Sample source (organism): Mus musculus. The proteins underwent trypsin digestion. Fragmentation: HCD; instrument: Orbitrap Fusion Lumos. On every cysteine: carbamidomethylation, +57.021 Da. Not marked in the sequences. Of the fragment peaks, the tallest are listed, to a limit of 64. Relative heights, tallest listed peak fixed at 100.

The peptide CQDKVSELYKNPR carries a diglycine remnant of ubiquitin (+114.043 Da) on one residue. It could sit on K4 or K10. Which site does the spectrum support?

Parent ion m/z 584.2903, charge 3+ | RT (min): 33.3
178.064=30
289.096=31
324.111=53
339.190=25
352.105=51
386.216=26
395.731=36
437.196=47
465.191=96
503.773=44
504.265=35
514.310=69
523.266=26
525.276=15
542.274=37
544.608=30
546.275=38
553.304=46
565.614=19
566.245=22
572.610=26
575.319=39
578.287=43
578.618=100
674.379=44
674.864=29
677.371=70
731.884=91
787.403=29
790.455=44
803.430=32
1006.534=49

Result: site K4, CQDK(gg)VSELYKNPR. Supporting ion data: y4 at 514.310, y5 at 677.371 and y8 at 1006.534. Fit: K4, not K10.

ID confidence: 99%
Labelled peaks:
| m/z | ion |
|---|---|
| 386.22 | y3 |
| 514.31 | y4 |
| 677.37 | y5 |
| 339.19 | y5++ |
| 790.46 | y6 |
| 395.73 | y6++ |
| 1006.53 | y8 |
| 503.77 | y8++ |
| 553.30 | y9++ |
| 674.38 | y10++ |
| 731.88 | y11++ |
| 289.10 | b2 |
| 787.40 | y12-NH3++ |
| 578.29 | p-H2O+++ |
| 578.62 | p-NH3+++ |